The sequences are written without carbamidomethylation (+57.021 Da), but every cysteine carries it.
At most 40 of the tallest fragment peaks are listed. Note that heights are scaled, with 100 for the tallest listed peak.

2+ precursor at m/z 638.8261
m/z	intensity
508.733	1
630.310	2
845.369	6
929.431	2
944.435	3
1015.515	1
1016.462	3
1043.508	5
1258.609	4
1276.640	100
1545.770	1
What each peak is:
ion	m/z
b7	845.369
b8	944.435
b9	1043.508
a9	1015.515
parent-NH3++	630.310
Possible sequences:
1. RPYSPEDVVSK: highly likely, 90%
Formula: C56H89N15O19 | Theoretical neutral mass: 1275.6459 Da | Error: -6.5 ppm | Bond coverage: 3 of 10 | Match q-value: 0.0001 | Protein's organism: Periconia digitata | Order not shown by the fragments: R1-D7, S10-K11

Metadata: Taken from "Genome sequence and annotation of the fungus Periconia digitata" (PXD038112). organism=Periconia digitata. Experimental condition: strain: Y3 (CNCM I-4278); material: mycelium. The enzyme used for digestion was trypsin. Note that the instrument was timsTOF Pro.